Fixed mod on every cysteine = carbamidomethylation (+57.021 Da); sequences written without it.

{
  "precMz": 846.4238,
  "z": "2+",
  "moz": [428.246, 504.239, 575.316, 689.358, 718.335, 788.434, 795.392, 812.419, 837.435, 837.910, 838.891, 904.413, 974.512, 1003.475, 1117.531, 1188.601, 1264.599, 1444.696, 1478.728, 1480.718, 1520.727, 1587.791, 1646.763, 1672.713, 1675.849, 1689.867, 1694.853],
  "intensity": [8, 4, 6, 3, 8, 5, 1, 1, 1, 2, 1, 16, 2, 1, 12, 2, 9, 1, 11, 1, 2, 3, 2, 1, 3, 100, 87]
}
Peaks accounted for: y5 at 504.239, y7 +DV at 718.335, y8 +W at 904.413, y9 +V at 1003.475, y10 +N at 1117.531, y11 +F at 1264.599, y12 +K[hydroxyisobutyryl] at 1478.728, b3 +NVK[hydroxyisobutyryl] at 428.246, b4 +F at 575.316, b5 +N at 689.358, b6 +V at 788.434, b7 +W at 974.512, b9 +DV at 1188.601, parent-NH3^2+ at 837.910
Assignment: NVK[hydroxyisobutyryl]FNVWDVGGQDK
Estimated confidence: 0.90
Runners-up: n/a
Elemental formula: C76H114N20O24 | Explained intensity: 30% | Backbone bonds with an ion: 7 of 13 | Protein match: ADP-ribosylation factor 6 (Arf6, P62331) | Measured neutral mass: 1690.833 Da | Order taken from the database: N1-V2, D8-V9, G10-K14

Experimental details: Source organism: Mus musculus. Conditions of this sample: material: kidney. Proteins were proteolysed with trypsin. What were the spectra measured on? timsTOF Pro. Fragments with a clear isotope pattern were recalculated as singly charged ions.